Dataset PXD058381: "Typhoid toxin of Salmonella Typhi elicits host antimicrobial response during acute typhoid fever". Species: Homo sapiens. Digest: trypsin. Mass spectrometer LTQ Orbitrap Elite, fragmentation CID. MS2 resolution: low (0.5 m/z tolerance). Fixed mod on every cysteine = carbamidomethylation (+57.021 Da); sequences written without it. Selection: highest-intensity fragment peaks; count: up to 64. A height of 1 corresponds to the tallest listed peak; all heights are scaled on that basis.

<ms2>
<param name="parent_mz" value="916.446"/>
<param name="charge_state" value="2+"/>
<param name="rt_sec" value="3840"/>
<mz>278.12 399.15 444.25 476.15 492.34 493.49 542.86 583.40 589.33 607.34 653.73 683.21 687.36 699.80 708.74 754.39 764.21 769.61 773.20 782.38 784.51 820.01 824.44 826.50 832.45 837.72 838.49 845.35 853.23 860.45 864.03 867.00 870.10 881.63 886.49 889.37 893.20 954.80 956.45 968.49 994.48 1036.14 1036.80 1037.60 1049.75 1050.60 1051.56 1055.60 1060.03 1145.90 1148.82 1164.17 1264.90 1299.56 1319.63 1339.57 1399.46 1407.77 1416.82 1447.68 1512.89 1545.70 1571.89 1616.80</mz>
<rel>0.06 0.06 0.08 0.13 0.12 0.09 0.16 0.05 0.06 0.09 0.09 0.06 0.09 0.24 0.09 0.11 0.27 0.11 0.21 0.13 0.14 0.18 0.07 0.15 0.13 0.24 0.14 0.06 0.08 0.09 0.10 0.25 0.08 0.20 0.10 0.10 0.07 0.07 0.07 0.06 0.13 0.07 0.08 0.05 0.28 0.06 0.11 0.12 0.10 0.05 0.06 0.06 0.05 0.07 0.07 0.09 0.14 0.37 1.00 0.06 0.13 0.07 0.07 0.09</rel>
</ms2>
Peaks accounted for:
mz,ion
492.34,y4
607.34,y5 +D
476.15,y8++ +IET
1049.75,y9 +V
1148.82,y10 +V
1407.77,y13 +GSD
773.20,y14++ +H
683.21,b7
782.38,b8 +V
881.63,b9 +V
994.48,b10 +I
1339.57,b13 +ETD
589.33,y5-H2O
754.39,a8
1050.60,y9 isotope
Interpretation: ASQHGSDVVIETDFGLR with an M+1 precursor
How sure: 0.65
Runners-up: ASQHGSDVVIETDFGLR[+0.9840] (prob. 0.10); none of these (prob. 0.25)
Either deamidation, or the instrument picked a heavier isotope.